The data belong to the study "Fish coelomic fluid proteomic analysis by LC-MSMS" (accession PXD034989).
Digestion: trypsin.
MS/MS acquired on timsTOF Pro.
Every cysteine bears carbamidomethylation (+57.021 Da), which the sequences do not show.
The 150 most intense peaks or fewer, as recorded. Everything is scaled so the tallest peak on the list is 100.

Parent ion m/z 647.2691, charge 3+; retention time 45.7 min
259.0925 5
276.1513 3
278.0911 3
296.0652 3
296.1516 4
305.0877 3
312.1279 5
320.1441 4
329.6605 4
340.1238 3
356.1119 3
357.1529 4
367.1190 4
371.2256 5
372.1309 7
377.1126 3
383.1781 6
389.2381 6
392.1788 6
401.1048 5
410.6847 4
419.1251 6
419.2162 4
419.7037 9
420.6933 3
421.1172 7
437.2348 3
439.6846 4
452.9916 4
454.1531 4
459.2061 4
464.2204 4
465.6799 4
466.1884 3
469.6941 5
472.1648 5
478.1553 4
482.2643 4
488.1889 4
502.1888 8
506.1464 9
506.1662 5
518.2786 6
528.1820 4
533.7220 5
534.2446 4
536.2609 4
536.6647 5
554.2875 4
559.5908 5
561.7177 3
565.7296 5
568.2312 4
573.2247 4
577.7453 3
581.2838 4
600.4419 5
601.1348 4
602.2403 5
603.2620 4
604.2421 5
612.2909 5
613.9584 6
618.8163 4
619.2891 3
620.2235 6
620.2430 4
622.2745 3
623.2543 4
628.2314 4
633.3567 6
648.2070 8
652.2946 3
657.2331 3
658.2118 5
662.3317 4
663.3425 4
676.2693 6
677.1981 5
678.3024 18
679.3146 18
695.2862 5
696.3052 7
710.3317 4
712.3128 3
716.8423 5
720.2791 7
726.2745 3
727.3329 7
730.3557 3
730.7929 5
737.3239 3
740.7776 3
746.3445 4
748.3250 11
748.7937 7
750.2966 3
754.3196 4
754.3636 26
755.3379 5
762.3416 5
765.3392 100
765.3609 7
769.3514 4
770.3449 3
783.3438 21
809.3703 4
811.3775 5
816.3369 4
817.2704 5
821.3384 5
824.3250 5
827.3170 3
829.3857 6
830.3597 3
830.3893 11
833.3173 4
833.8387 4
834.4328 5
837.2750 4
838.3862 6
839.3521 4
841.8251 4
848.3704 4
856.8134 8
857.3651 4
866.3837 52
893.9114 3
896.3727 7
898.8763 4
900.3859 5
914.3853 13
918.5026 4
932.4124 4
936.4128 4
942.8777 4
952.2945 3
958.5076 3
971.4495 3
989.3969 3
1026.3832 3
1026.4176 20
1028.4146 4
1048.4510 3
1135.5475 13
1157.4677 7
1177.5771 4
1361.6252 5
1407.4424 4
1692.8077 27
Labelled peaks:
y3 389.24
y4 518.28
y5 678.30
y6 765.34
y6²⁺ 383.18
y7 866.38
y8 1026.42
y9 1157.47
y12²⁺ 748.79
y13²⁺ 841.83
b5 581.28
b6 696.31
b7 783.34
b7²⁺ 392.18
b8 914.39
y3-H2O 371.23
y6-NH3 748.33
y7-H2O 848.37
y13-NH3²⁺ 833.32
b8-H2O 896.37
internal HDS 340.12
internal SCE 377.11
internal CEE 419.13
internal TSCE 478.16
Best candidate: GSIWHDSMCTSCEELK
Assignment confidence: 99%
Mods: only the fixed ones; Precursor mass error: -2.9 ppm; Matched intensity: 34%; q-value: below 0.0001; Precursor neutral mass: 1938.785 Da; Order not fixed by the main ion series: G1-I3, E14-K16